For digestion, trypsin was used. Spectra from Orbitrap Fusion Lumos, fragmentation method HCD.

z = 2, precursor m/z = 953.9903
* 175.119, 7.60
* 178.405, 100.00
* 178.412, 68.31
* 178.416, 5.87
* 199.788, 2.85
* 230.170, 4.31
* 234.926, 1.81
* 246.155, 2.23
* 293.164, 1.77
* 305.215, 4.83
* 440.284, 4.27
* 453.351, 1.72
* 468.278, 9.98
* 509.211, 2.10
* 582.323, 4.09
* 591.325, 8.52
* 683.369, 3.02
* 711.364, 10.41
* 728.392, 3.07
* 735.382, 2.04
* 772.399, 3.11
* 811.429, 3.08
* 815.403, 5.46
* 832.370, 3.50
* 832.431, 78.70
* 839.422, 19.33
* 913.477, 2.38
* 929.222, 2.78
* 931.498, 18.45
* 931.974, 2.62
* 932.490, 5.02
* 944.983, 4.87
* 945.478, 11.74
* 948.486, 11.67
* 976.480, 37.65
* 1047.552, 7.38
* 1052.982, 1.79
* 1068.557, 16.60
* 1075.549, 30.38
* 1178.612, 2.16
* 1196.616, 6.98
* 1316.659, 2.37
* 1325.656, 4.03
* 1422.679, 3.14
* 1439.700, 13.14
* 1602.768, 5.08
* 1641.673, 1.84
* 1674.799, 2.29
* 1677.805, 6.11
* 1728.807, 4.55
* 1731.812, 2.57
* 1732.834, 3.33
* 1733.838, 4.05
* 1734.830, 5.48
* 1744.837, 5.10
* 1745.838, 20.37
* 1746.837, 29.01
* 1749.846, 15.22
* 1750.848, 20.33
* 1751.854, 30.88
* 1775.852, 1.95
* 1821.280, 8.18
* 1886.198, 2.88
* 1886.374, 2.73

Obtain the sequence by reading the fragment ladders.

From precursor m/z 953.9903 and charge 2+, the neutral mass comes to 1905.966 Da.

With water plus a proton (19.018) as the starting point, the y ladder from the C-terminus reads:
y1 175.119: +156.101 = R
y2 246.155: +71.036 = A
y? 591.325: +345.170 = an unassigned stretch
y? 735.382: +144.057 = possibly G + S (order not shown)
y? 832.431: +97.049 = P
y? 931.498: +99.067 = V
y? 1068.557: +137.059 = H
y? 1196.616: +128.059 = Q
y? 1325.656: +129.040 = E
y? 1439.700: +114.044 = N
Difference between MH+ and the last y ion: 467.27 = Y with the terminal +304.21

b fragments, read from the N-terminus, starting with one proton (1.007):
b1 468.278: +467.271 = Y with the terminal +304.21
b2 582.323: +114.045 = N
b3 711.364: +129.041 = E
b4 839.422: +128.058 = Q
b5 976.480: +137.058 = H
b6 1075.549: +99.069 = V
b? 1316.659: +241.110 = an unassigned stretch

Putting the steps together: (+304.21)-YNEQHVP[144.057 Da][345.170 Da]AR. This is not a full sequence.

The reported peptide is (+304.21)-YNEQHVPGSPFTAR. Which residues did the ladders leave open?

144.057 = GS (calculated 144.053)
345.170 = PFT (calculated 345.169)
Peptide mass: 1905.966 Da (calculated).

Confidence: 99%
Matched peaks: 832.43 (y8) | 976.48 (b5) | 1075.55 (b6) | 839.42 (b4) | 931.50 (y9) | 1068.56 (y10) | 1439.70 (y13) | 945.48 (precursor-NH3^2+) | 948.49 (a5) | 711.36 (b3) | 468.28 (b1) | 591.33 (y5) | 175.12 (y1) | 1047.55 (a6) | 1196.62 (y11) | 815.40 (y8-NH3) | 944.98 (precursor-H2O^2+) | 305.22 (tag ion) | 440.28 (a1) | 582.32 (b2) | 1325.66 (y12) | 1422.68 (y13-NH3) | 811.43 (a4) | 683.37 (a3) | 1316.66 (b9) | 246.16 (y2) | 1178.61 (y11-H2O) | 509.21 (int. NEQH) | 735.38 (y7)